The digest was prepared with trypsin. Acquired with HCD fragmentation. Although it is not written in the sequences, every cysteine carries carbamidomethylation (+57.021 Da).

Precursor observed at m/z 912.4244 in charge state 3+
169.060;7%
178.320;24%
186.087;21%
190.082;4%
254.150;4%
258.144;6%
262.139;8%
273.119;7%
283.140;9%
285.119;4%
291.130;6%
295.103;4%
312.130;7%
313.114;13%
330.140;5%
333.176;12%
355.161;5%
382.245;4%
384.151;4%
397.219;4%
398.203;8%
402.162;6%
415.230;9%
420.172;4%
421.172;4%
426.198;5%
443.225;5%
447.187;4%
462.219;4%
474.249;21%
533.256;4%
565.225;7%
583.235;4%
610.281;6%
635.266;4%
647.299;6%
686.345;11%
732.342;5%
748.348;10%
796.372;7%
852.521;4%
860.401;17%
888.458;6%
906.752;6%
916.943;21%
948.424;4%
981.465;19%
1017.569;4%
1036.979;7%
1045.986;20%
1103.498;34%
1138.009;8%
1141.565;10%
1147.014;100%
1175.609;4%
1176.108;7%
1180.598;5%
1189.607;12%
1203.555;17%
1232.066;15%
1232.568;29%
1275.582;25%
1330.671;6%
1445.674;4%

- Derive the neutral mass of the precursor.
  Neutral mass = 3 × (m/z − 1.00728) = 2734.251 Da.

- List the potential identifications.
  ANSGLSDEEIQQMIRDAETNAEADK
Confidence: firm, 99%

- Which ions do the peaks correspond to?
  [(262.139, "y2+"), (333.176, "y3+"), (462.219, "y4+"), (533.256, "y5+"), (647.299, "y6+"), (748.348, "y7+"), (948.424, "y9+"), (610.281, "y11++"), (732.342, "y13++"), (796.372, "y14++"), (860.401, "y15++"), (916.943, "y16++"), (981.465, "y17++"), (1045.986, "y18++"), (1103.498, "y19++"), (1147.014, "y20++"), (1203.555, "y21++"), (1232.066, "y22++"), (1275.582, "y23++"), (186.087, "b2+"), (273.119, "b3+"), (330.140, "b4+"), (443.225, "b5+"), (1445.674, "y13-H2O+"), (1036.979, "y18-H2O++"), (1138.009, "y20-H2O++"), (169.060, "b2-NH3+"), (312.130, "b4-H2O+"), (313.114, "b4-NH3+"), (426.198, "b5-NH3+"), (415.230, "a5+"), (258.144, "internal SGL"), (1232.568, "y22++ 13C")]

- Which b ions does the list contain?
  b2, b3, b4 and b5.

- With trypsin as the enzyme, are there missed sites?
  missed=1; after R15.

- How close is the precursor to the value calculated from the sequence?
  Referenced to the computed m/z of 912.4190, the error is +5.9 ppm.